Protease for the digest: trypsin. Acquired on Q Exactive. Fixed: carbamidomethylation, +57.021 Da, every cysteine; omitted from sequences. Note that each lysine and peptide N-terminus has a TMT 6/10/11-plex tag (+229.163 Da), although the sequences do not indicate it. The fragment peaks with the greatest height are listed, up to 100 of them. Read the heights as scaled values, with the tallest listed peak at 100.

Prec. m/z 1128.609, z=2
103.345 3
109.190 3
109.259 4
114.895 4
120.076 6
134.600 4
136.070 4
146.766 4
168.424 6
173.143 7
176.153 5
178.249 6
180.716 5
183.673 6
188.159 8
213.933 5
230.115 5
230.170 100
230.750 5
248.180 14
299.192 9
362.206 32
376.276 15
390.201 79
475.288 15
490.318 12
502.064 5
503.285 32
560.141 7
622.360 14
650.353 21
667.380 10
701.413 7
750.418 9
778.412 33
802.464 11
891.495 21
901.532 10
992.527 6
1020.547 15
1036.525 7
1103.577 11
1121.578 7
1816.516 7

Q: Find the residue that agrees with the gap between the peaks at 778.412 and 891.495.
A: Spacing 113.083 -> leucine or isoleucine (L/I), residue mass 113.084.

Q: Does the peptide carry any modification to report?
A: Yes. On the peptide: oxidation on M13.

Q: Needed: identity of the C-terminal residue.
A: K, lysine.

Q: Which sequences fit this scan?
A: CLFQLETVAVTQM[Oxidation]NK
ID confidence: very strong, 99%

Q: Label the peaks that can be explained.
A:
mz,ion
230.115,TQ internal
230.170,cleaved tag
362.206,a1
376.276,y1
390.201,b1
475.288,a2
490.318,y2
503.285,b2
622.360,a3
650.353,b3
701.413,y4-CH4SO
750.418,a4
778.412,b4
802.464,y5-CH4SO
891.495,b5
901.532,y6-CH4SO
1020.547,b6
1103.577,b7-H2O
1121.578,b7

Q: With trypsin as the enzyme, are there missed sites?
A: None present.

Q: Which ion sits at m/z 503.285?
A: m/z 503.285 is b2: the first 2 residues (CL), charge 1+.

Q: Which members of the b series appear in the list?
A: b1, b2, b3, b4, b5, b6 and b7.